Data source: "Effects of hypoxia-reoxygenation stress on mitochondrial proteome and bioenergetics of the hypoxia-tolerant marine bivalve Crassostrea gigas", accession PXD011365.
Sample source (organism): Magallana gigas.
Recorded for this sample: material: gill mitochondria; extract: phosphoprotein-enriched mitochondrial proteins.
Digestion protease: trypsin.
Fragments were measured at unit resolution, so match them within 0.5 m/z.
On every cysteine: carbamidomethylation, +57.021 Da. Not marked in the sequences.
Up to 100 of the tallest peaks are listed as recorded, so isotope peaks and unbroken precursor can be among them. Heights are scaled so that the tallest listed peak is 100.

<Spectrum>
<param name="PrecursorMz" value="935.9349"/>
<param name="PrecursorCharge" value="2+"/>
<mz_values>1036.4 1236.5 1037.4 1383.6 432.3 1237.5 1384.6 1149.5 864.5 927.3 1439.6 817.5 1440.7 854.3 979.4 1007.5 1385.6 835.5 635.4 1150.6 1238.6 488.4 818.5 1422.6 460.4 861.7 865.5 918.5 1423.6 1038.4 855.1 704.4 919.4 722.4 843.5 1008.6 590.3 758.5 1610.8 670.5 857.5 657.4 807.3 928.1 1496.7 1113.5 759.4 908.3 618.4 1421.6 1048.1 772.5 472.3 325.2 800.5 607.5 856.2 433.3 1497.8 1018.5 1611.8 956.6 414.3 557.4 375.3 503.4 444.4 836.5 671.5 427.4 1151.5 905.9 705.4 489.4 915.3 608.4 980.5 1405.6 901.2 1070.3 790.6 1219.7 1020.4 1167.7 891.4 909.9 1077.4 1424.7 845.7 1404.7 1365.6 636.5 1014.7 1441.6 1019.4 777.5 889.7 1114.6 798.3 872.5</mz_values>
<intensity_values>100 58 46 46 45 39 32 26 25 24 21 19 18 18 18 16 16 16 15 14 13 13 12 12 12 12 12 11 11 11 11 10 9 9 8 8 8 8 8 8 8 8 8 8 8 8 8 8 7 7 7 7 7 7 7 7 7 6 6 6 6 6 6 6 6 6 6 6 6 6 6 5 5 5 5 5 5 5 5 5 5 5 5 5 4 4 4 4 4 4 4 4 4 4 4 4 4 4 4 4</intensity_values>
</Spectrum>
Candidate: YPNIFSIGDCNSAPTSK
Assignment confidence: 99%
Next best: none close
PTMs: only the fixed ones
Chemical formula: C81H123N21O28S
Calculated monoisotopic mass: 1869.8567 Da
Matched intensity: 65%
Bonds covered: 12 of 16
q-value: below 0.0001
Neutral mass: 1869.855 Da
Peak labels: 432.3 -> y4, 503.4 -> y5 +A, 590.3 -> y6 +S, 864.5 -> y8 +CN, 979.4 -> y9 +D, 1036.4 -> y10 +G, 1149.5 -> y11 +I, 1236.5 -> y12 +S, 1383.6 -> y13 +F, 1496.7 -> y14 +I, 1610.8 -> y15 +N, 375.3 -> b3 +YPN, 488.4 -> b4 +I, 635.4 -> b5 +F, 722.4 -> b6 +S, 835.5 -> b7 +I, 1007.5 -> b9 +GD, 1167.7 -> b10 +C, 1439.6 -> b13 +NSA, 414.3 -> y4-H2O, 1018.5 -> y10-H2O, 1365.6 -> y13-H2O, 618.4 -> b5-NH3, 817.5 -> b7-H2O, 1421.6 -> b13-H2O, 1422.6 -> b13-NH3, 704.4 -> y7 or b6-H2O, 927.3 -> precursor-H2O^2+, 433.3 -> y4 13C, 489.4 -> b4 13C, 636.5 -> b5 13C, 836.5 -> b7 13C, 865.5 -> y8 13C, 980.5 -> y9 13C, 1008.6 -> b9 13C, 1037.4 -> y10 13C, 1237.5 -> y12 13C, 1384.6 -> y13 13C, 1423.6 -> b13-NH3 13C, 1440.7 -> b13 13C, 1497.8 -> y14 13C, 1611.8 -> y15 13C